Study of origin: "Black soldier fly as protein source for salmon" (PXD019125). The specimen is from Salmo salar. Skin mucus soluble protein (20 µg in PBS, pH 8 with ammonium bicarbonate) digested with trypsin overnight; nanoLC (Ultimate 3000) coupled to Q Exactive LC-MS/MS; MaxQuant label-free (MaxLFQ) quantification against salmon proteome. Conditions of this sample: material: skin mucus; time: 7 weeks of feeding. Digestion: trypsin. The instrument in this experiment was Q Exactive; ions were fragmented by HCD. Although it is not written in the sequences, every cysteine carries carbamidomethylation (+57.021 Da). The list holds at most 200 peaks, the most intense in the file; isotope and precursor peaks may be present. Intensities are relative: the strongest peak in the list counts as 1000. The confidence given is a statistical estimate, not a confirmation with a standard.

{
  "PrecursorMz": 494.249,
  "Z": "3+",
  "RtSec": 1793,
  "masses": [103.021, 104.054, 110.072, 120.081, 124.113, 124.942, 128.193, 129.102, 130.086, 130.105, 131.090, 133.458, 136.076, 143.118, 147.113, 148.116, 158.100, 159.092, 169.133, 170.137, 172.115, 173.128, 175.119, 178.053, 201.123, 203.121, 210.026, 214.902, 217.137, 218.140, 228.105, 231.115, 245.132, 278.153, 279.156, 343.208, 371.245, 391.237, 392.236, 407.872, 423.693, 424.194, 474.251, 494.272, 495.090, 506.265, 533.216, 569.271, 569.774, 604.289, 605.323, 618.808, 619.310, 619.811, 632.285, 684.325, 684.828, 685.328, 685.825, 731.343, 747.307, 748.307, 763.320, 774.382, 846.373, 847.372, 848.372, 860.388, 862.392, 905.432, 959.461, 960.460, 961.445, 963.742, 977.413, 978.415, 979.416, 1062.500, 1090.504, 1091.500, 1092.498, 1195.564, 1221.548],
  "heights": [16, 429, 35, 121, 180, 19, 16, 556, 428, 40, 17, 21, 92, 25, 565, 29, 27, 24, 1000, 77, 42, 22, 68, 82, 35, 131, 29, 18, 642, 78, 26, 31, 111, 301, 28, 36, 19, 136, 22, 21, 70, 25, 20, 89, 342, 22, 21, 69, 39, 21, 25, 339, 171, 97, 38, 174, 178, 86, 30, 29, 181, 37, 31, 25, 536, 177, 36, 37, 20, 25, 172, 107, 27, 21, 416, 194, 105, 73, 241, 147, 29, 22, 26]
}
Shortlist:
1) IMVSRCEVDLMK: 99%
Chemical formula: C61H109N17O19S3 | Intensity explained: 52% | Bonds covered: 7 of 11 | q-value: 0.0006 | Protein match: Annexin (LOC106561857, A0ABM3CDB3) | Protein positions: 324-335 | Species: Salmo salar | Residues whose order the peaks leave open: S4-V8
Assigned peaks: 217.137 = a2 | 147.113 = y1 | 129.102 = y1-H2O | 104.054 = imm. M | 130.086 = y1-NH3 | 618.808 = y10(2+) | 278.153 = y2 | 1090.504 = b9 | 684.828 = y11(2+) 13C | 684.325 = y11(2+) | 619.310 = y10(2+) 13C | 1091.500 = b9 13C | 391.237 = y3 | 203.121 = MV-CO internal | 245.132 = b2 | 619.811 = y10(2+) 13C2 | 685.328 = y11(2+) 13C2 | 218.140 = a2 13C | 1062.500 = a9 | 569.271 = y9(2+) | 130.105 = y1-H2O 13C | 569.774 = y9(2+) 13C | 343.208 = VSR internal | 231.115 = MV internal | 685.825 = y11(2+) 13C3 | 148.116 = y1 13C | 1092.498 = b9 13C2 | 279.156 = y2 13C | 392.236 = y3 13C | 506.265 = y4 | 533.216 = SRCE internal | 474.251 = MVSR internal | 131.090 = y1-NH3 13C